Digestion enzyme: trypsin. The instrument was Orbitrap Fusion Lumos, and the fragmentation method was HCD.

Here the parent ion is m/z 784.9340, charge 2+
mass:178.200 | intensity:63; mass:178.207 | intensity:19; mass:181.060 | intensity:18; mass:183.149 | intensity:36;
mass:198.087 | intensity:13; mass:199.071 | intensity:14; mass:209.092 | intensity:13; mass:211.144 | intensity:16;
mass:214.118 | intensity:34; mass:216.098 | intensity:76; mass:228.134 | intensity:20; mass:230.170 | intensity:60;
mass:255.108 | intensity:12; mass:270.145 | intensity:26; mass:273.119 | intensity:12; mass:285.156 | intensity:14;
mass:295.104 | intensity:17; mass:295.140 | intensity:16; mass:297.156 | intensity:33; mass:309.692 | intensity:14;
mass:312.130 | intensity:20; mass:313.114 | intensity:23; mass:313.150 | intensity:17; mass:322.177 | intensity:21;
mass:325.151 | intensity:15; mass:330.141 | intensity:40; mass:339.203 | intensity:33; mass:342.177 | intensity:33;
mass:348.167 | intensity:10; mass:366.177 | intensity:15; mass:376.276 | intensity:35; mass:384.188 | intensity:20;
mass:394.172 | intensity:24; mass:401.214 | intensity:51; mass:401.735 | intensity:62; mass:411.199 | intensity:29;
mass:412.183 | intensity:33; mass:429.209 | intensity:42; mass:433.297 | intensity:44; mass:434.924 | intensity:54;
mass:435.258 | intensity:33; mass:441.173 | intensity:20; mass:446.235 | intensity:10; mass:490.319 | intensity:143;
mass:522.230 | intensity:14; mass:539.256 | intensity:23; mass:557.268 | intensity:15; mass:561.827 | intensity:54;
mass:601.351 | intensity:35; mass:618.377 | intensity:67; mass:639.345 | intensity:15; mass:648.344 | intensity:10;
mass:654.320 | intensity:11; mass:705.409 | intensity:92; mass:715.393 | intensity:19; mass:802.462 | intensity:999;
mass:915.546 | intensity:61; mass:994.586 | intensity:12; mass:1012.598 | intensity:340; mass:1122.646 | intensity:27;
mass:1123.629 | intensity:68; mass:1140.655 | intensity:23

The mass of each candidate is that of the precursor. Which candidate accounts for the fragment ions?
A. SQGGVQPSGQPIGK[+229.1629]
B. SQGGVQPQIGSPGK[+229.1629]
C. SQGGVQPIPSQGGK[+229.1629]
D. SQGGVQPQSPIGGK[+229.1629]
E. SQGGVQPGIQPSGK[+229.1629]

Choose C, SQGGVQPIPSQGGK[+229.1629]. Matched b and y ions stand at 11 for A, 11 for B, 15 for C, 12 for D and 11 for E.

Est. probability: 99%
Fragment annotation: y6 = 802.462 | y8 = 1012.598 | y3 = 490.319 | y5 = 705.409 | b2 = 216.098 | y9-NH3 = 1123.629 | y4 = 618.377 | y7 = 915.546 | intact tag = 230.170 | y9-H2O++ = 561.827 | a5 = 401.214 | y2 = 433.297 | b5 = 429.209 | b4 = 330.141 | int PI-CO = 183.149 | y1 = 376.276 | y4-NH3 = 601.351 | int GGV = 214.118 | int QPI = 339.203 | b5-NH3 = 412.183 | int QGGV = 342.177 | b5-H2O = 411.199 | y9-H2O = 1122.646 | b6-H2O = 539.256 | b4-NH3 = 313.114 | y9 = 1140.655 | int VQ = 228.134 | b4-H2O = 312.130 | int PSQ = 313.150 | int PI = 211.144 | int PSQ-H2O = 295.140 | b6 = 557.268 | b2-NH3 = 199.071 | int GVQ = 285.156 | b2-H2O = 198.087 | b3-H2O = 255.108 | y8-H2O = 994.586 | b3 = 273.119 | b7 = 654.320